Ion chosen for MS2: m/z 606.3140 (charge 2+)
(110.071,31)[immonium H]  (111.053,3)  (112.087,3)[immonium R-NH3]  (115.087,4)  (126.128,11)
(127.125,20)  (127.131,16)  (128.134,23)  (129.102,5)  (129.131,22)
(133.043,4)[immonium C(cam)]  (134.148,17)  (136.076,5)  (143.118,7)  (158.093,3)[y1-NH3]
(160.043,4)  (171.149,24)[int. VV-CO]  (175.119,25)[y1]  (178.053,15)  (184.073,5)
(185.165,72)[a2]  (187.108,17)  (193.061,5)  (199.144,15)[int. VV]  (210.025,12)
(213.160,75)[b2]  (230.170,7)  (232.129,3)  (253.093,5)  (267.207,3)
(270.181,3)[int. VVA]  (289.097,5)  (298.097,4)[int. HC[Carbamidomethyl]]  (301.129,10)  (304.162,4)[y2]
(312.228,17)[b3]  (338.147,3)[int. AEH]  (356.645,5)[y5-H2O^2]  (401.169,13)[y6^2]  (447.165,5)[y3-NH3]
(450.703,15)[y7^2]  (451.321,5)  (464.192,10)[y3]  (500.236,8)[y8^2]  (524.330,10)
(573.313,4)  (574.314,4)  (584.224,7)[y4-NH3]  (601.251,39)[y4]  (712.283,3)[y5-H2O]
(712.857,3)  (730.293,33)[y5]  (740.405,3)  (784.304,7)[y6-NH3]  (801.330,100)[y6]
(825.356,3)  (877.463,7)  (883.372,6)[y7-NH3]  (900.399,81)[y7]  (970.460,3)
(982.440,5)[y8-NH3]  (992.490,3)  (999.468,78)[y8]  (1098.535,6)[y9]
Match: LVVVAEHC[Carbamidomethyl]ER
Est. probability: 99%
Also possible: none found
Formula: C51H86N16O16S
Calculated mass: 1210.6128 Da
Precursor mass error: +0.5 ppm
Matched intensity: 72%
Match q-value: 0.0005
Protein: TBC domain-containing protein kinase-like protein (Tbck, Q8BM85)
Precursor neutral mass: 1210.613 Da
Order not fixed by the main ion series: none

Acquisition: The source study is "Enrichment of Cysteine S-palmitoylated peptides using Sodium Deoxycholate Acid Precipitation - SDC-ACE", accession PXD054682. Species in the dataset: Acyrthosiphon pisum and Mus musculus. Enzyme used for proteolysis: trypsin. Fragmentation mode: HCD.